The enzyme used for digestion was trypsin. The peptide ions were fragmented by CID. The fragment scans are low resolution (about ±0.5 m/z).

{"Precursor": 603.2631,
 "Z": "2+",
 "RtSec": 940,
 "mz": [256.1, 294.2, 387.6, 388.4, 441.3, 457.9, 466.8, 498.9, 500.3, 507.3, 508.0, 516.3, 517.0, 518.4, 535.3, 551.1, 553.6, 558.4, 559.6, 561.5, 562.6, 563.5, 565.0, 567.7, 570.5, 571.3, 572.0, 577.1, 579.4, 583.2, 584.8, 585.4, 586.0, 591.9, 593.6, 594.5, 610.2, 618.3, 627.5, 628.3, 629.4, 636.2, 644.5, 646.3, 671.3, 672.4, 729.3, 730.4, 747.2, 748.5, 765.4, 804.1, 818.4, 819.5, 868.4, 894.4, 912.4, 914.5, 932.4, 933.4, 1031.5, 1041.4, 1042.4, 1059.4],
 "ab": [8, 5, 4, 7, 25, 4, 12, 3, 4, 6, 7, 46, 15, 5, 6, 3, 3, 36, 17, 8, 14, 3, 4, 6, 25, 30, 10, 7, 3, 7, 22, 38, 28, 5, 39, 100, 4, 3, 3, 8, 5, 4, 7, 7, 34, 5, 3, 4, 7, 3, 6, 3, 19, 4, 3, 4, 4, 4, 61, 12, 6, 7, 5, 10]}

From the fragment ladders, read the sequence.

Neutral precursor mass: 1204.512 Da, from m/z 603.2631 at charge 2+.

The y-ion series, read from the C-terminus, with a start of 19.018 (water plus a proton):
y2 294.2: +275.2 = a gap consistent with F + K/Q, or K/Q + M(+15.99)
y3 441.3: +147.1 = F
y4 570.5: +129.2 = E
y5 671.3: +100.8 = T
y6 818.4: +147.1 = possibly F, or M(+15.99)
y7 932.4: +114.0 = N
Step from the final y ion to the whole peptide (MH+): 273.1 = a gap consistent with S + W

b series, read from the N-terminus, starting from a proton (1.007):
b ion 388.4: +387.4 = a gap, left open
b ion 535.3: +146.9 = possibly F, or M(+15.99)
b ion 636.2: +100.9 = T
b ion 765.4: +129.2 = E
b ion 912.4: +147.0 = F
b ion 1059.4: +147.0 = possibly F, or M(+15.99)
Remaining mass between the last b ion and MH+ - H2O: 128.1 = K/Q

Partial sequence: (273.1 Da)N(146.9 Da)TEF(147.0 Da)(K/Q).

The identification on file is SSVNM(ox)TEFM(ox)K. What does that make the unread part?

The gap of 273.1 is SSV, calculated 273.132.
The gap of 146.9 is M(ox), calculated 147.035.
The gap of 147.0 is M(ox), calculated 147.035.
Its calculated mass is 1204.510 Da, and the precursor gives 1204.512.

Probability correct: 0.99
Marked peaks: 256.1 b3-18 | 294.2 y2 | 388.4 b4 | 441.3 y3 | 466.8 y7^2 | 516.3 y8^2 | 518.4 b5-17 | 535.3 b5 | 570.5 y4 | 594.5 precursor-18^2 | 618.3 b6-18 | 636.2 b6 | 671.3 y5 | 672.4 y5 M+1 | 747.2 b7-18 | 765.4 b7 | 818.4 y6 | 819.5 y6 M+1 | 894.4 b8-18 | 912.4 b8 | 914.5 y7-18 | 932.4 y7 | 933.4 y7 M+1 | 1041.4 b9-18 | 1059.4 b9